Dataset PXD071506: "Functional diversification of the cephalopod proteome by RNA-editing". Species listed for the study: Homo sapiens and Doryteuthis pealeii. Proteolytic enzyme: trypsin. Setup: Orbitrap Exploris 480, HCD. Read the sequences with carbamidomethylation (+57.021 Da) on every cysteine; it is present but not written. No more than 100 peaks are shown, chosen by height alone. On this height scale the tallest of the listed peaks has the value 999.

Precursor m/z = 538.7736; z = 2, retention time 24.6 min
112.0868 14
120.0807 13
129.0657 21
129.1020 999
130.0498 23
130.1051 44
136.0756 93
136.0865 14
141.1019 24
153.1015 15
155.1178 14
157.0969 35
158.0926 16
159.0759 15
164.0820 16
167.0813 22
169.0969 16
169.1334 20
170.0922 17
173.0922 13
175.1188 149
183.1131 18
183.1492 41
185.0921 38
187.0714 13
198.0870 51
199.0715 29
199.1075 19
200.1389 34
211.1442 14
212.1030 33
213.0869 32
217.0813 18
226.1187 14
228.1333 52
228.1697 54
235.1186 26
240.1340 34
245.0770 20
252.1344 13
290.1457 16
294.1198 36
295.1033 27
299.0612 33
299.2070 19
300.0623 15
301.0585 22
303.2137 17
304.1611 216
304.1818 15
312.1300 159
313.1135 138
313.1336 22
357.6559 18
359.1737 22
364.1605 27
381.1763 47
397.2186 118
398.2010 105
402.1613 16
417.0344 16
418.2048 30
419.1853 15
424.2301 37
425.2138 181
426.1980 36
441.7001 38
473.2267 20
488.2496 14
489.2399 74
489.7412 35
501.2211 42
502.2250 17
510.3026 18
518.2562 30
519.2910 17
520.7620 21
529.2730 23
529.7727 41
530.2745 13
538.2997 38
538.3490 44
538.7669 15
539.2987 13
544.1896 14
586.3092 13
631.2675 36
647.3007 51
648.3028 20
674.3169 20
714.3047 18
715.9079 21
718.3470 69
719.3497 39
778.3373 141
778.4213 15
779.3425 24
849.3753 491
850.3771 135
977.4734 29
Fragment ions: y1 175.1188; y2 304.1611; y3 419.1853; y4 518.2562; y5 647.3007; y6 778.3373; y7 849.3753; y8 977.4734; y8^2 489.2399; b2 228.1697; b3 299.2070; y1-17 158.0926; y3-17 402.1613; b2-17 211.1442; precursor-18^2 529.7727; imm(R-17) 112.0868; y8^2 isotope 489.7412; precursor-18^2 isotope 530.2745; y5 isotope 648.3028; y6 isotope 779.3425; y7 isotope 850.3771
Top hit: VKAMEVDER [secure]
Calculated mass: 1075.5332 Da
Error: -0.5 ppm
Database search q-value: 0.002
Neutral mass: 1075.533 Da